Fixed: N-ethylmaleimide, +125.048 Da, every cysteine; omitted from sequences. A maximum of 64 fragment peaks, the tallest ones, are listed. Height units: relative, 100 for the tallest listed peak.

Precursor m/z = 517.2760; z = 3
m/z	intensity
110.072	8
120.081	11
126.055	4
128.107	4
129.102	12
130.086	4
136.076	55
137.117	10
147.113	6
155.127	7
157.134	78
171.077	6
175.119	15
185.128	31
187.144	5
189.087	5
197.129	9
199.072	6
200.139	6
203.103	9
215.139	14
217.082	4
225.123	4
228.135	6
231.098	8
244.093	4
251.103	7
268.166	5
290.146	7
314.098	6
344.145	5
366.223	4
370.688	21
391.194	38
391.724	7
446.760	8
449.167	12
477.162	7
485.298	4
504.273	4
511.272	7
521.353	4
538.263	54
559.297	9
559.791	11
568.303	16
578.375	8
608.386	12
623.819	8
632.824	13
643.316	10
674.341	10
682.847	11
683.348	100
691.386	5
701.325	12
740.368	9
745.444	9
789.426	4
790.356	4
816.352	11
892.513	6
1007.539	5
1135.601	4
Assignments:
m/z 521.353: y4
m/z 608.386: y5
m/z 745.444: y6
m/z 892.513: y7
m/z 446.760: y7^2+
m/z 1007.539: y8
m/z 504.273: y8^2+
m/z 1135.601: y9
m/z 568.303: y9^2+
m/z 632.824: y10^2+
m/z 185.128: b2
m/z 683.348: b12^2+
m/z 559.297: y9-H2O^2+
m/z 559.791: y9-NH3^2+
m/z 623.819: y10-H2O^2+
m/z 268.166: b3-H2O
m/z 674.341: b12-H2O^2+
m/z 157.134: a2
m/z 511.272: p-H2O^3+
m/z 187.144: internal IT-CO
m/z 197.129: internal IT-H2O
m/z 203.103: internal TE-CO
m/z 215.139: internal IT
m/z 231.098: internal TE
m/z 244.093: internal QD
m/z 110.072: imm(H)
m/z 120.081: imm(F)
Leading candidate: AITEQDFHSSLK[Label:13C(6)15N(2)]R[Label:13C(6)15N(4)]
Assignment confidence: confident, 99%
Close rivals: n/a
Chemical formula: C54[13C]12H106N14[15N]6O22
Explained intensity: 50%
Bonds covered: 9 of 12
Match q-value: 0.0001
Measured neutral mass: 1548.806 Da

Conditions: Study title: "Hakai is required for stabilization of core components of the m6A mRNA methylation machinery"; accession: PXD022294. In terms of species, the sample is from Drosophila melanogaster. Conditions of this sample: strain: S2R+; material: cells; silac mix: Hakai knockdown (heavy) vs lacZ control knockdown (light), forward. Digest: trypsin. The measurements used Q Exactive Plus as the mass spectrometer and HCD for fragmentation.